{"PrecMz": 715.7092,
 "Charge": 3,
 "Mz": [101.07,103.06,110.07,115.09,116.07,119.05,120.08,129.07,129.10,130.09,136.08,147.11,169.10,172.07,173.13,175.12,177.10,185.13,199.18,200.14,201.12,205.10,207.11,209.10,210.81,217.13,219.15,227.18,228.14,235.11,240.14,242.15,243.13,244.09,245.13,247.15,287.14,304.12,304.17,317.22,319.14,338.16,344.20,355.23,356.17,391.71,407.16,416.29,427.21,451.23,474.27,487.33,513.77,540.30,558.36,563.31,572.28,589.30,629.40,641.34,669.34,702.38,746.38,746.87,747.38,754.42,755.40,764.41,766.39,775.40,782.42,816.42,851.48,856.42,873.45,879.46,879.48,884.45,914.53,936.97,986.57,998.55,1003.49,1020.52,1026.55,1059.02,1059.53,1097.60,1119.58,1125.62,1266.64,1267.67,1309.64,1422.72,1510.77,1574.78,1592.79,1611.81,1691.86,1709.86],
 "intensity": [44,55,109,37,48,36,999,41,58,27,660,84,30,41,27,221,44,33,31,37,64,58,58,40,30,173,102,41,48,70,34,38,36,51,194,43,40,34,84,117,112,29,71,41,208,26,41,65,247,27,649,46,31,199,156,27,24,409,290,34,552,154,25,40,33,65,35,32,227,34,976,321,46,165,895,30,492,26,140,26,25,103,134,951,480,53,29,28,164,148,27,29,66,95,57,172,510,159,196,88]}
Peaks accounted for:
175.12  y1 +R
304.17  y2 +E
474.27  y4 +GL
589.30  y5 +D
702.38  y6 +L
816.42  y7 +N
873.45  y8 +G
1020.52  y9 +F
1119.58  y10 +V
356.17  b3 +AFH
427.21  b4 +A
540.30  b5 +L
669.34  b6 +E
782.42  b7 +L
391.71  b7^2
879.48  b8 +P
1026.55  b9 +F
513.77  b9^2
1125.62  b10 +V
563.31  b10^2
287.14  y2-17
572.28  y5-17
856.42  y8-17
1003.49  y9-17
338.16  b3-18
764.41  b7-18
641.34  a6
754.42  a7
851.48  a8
998.55  a9
172.07  internal GN
177.10  internal FG-28
185.13  internal AL
200.14  internal NL-28
205.10  internal FG
209.10  internal HA
217.13  internal PF-28
219.15  internal FV-28
228.14  internal NL
243.13  internal LE
245.13  internal PF
247.15  internal FV
319.14  internal FGN
344.20  internal PFV
451.23  internal HALE
110.07  imm. H
120.08  imm. F
Likeliest peptide: AFHALELPFVFGNLDGLER - 99%
Calculated mass: 2144.1055 Da
Mass error: +0.1 ppm
Intensity explained: 69%
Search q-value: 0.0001
Protein match: Para-nitrobenzyl esterase (pnbA, P37967)
Residues: 397-415
Observed mass: 2144.106 Da

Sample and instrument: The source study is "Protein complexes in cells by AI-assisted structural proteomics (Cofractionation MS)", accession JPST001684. Sample from Bacillus subtilis subsp. subtilis str. 168. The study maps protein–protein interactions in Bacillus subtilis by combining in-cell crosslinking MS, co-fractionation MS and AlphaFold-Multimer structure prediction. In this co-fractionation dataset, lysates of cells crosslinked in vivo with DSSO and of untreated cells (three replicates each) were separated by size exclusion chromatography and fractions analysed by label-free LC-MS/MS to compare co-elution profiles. enzyme=trypsin. The spectra were recorded on Q Exactive.